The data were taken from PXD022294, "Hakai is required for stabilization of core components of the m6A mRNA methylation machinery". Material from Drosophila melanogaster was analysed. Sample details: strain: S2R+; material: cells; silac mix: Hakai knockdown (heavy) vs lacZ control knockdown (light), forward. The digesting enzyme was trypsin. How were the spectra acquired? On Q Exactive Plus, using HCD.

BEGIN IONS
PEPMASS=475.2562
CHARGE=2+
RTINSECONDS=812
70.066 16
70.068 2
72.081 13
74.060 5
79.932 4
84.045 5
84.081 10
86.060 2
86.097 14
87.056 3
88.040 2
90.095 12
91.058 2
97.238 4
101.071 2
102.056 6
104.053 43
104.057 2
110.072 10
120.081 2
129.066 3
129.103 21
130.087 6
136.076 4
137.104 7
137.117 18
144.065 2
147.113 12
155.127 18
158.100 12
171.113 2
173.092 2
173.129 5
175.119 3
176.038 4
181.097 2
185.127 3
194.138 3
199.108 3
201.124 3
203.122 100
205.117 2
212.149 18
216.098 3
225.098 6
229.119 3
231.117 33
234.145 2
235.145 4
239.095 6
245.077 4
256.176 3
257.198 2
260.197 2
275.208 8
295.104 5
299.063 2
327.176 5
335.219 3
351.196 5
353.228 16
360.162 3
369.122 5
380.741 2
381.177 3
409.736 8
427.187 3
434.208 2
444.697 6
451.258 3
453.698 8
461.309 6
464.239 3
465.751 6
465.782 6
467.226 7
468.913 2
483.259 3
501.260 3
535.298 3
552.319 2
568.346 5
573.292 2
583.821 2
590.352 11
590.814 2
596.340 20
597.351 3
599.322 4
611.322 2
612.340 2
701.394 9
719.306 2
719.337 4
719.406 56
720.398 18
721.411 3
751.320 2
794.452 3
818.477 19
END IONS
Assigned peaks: 147.11 y1 +K, 275.21 y2 +K, 461.31 y4 +SV, 590.35 y5 +E, 409.74 y7 2+ +VE, 231.12 b2 +MV, 360.16 b3 +E, 129.10 y1-H2O, 130.09 y1-NH3, 257.20 y2-H2O, 351.20 y6-H2O 2+, 203.12 a2, 201.12 int. VE-CO, 229.12 int. VE, 72.08 imm. V, 84.05 imm. E-H2O, 84.08 imm. K-NH3, 102.06 imm. E, 104.05 imm. M
Likeliest peptide: MVEESVKK
Posterior probability: 99%
Modifications: none | Chemical formula: C40H72N10O14S | Theoretical neutral mass: 948.4950 Da | Bond coverage: 6 of 7 | Precursor neutral mass: 948.498 Da | Residues the ladder does not order: S5-V6